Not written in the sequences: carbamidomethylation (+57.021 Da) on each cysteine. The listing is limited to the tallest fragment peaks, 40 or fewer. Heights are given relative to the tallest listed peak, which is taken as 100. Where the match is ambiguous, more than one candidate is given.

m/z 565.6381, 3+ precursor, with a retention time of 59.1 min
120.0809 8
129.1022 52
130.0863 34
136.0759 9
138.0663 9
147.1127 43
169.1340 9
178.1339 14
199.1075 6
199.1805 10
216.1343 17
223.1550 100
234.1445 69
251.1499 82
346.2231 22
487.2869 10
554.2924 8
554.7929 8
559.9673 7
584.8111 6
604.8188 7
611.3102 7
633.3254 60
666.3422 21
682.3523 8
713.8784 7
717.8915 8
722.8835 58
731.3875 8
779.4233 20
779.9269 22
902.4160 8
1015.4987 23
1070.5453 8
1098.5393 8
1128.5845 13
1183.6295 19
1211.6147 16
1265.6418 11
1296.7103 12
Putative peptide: HLIYYRFNTGPVSK
Match probability: 0.99
PTMs: none; Formula: C80H119N21O20; Precursor error: -0.9 ppm; Explained intensity: 80%; Bond coverage: 9 of 13; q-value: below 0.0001; Organism: Trichoplusia ni; Order not shown by the fragments: Y5-N8, P11-V12
Fragment annotation:
120.0809 8 Imm-F
129.1022 52 y1-H2O
130.0863 34 y1-NH3
136.0759 9 Imm-Y
138.0663 9 unknown
147.1127 43 y1
169.1340 9 unknown
178.1339 14 unknown
199.1075 6 unknown
199.1805 10 unknown
216.1343 17 y2-H2O
223.1550 100 a2
234.1445 69 y2
251.1499 82 b2
346.2231 22 b3-H2O
487.2869 10 y5
554.2924 8 b8++
554.7929 8 b8++ isotope
559.9673 7 parent-NH3+++
584.8111 6 y10++
604.8188 7 b9++
611.3102 7 unknown
633.3254 60 b10++
666.3422 21 y11++
682.3523 8 unknown
713.8784 7 y12-H2O++
717.8915 8 unknown
722.8835 58 y12++
731.3875 8 b12++
779.4233 20 y13++
779.9269 22 y13++ isotope
902.4160 8 unknown
1015.4987 23 unknown
1070.5453 8 unknown
1098.5393 8 unknown
1128.5845 13 unknown
1183.6295 19 unknown
1211.6147 16 unknown
1265.6418 11 b10
1296.7103 12 unknown

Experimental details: This one is from Trichoplusia ni. Conditions of this sample: strain: High Five cells; material: purified recombinant human UBR4/KCMF1/CALM1 complex with copurified insect proteins; extract: HisTrap affinity and size-exclusion purification. Cleaved with trypsin. The peptide ions were fragmented by HCD; the mass spectrometer was Orbitrap Exploris 480.